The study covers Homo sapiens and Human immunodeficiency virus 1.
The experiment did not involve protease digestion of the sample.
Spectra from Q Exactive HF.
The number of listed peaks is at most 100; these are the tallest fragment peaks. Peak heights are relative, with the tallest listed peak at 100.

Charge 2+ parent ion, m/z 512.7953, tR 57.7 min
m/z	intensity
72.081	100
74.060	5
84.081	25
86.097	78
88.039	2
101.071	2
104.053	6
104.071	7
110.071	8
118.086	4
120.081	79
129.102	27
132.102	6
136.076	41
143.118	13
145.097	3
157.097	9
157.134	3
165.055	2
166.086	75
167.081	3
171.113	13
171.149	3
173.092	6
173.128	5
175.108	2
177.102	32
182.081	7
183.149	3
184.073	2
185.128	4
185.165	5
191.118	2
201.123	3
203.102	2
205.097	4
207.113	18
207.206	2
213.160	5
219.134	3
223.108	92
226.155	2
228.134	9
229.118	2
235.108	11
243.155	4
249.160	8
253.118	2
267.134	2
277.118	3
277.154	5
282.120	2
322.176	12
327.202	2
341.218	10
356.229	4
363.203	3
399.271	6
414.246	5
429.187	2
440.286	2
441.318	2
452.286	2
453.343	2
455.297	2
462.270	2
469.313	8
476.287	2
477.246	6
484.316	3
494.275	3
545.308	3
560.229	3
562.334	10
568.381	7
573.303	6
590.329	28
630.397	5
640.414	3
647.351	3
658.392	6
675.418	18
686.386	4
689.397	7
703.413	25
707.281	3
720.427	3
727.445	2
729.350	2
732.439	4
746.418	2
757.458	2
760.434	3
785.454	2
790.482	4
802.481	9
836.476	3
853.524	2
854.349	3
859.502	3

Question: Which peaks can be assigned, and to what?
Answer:
166.09  y1 +F
223.11  y2 +G
322.18  y3 +V
790.48  y7
235.11  b2 +YA
363.20  b3 +K
477.25  b4 +N
590.33  b5 +I
703.41  b6 +I
802.48  b7 +V
859.50  b8 +G
205.10  y2-H2O
573.30  b5-NH3
686.39  b6-NH3
785.45  b7-NH3
207.11  a2
562.33  a5
675.42  a6
129.10  internal VG-CO
157.10  internal VG
185.17  internal IV-CO
213.16  internal IV
228.13  internal NI
341.22  internal NII
356.23  internal KNI
440.29  internal NIIV
469.31  internal KNII
72.08  immonium V
84.08  immonium K-NH3
86.10  immonium L/I
120.08  immonium F
136.08  immonium Y

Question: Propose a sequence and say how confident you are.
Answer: {"YAKNIIVGF": 0.99}

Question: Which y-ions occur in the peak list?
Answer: y1, y2, y3 and y7.